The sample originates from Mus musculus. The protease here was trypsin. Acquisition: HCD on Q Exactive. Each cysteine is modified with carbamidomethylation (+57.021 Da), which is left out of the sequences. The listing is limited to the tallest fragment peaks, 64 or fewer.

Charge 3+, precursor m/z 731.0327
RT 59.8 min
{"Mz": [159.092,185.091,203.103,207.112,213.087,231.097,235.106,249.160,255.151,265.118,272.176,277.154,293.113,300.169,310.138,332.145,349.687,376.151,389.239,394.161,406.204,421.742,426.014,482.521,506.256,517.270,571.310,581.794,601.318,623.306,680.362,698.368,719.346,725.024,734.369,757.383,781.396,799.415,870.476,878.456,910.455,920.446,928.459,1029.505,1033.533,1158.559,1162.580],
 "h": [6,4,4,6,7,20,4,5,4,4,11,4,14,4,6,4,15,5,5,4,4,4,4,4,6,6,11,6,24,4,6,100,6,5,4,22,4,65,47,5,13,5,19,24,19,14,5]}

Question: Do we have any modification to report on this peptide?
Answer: None to report.

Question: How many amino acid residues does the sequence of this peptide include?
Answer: It contains 18 residues.

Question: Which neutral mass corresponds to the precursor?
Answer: Subtract 1.00728 from the m/z and multiply the result by 3: 2190.076 Da.

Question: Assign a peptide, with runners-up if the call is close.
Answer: WLKDDVLYETETPPDLEK, almost certain, 99%

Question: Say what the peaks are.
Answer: 159.09 Imm-W | 185.09 int PD-CO | 203.10 int ET-CO | 213.09 int PD | 231.10 int ET | 249.16 int LY-CO | 265.12 int YE-CO | 272.18 a2 | 277.15 int LY | 293.11 int YE | 300.17 b2 | 310.14 int PPD | 332.15 int TET | 349.69 y6 2+ | 376.15 int YET-H2O | 389.24 y3 | 394.16 int YET | 506.26 y9-H2O 2+ | 517.27 b8 2+ | 581.79 b9 2+ | 601.32 y5 | 623.31 b10-H2O 2+ | 680.36 y6-H2O | 698.37 y6 | 725.02 parent-H2O 3+ | 757.38 b6 | 781.40 y7-H2O | 799.42 y7 | 870.48 b7 | 910.46 y8-H2O | 928.46 y8 | 1029.51 y9 | 1033.53 b8 | 1158.56 y10 | 1162.58 b9

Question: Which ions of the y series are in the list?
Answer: y3, y5, y6, y7, y8, y9 and y10.

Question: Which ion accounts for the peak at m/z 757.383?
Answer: Peak at m/z 757.383, assigned b6: the first 6 residues (WLKDDV), charge 1+.

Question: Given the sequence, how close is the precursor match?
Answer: Error +1.4 ppm vs. calculated m/z 731.0317.

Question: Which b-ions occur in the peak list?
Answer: b2, b6, b7, b8 and b9.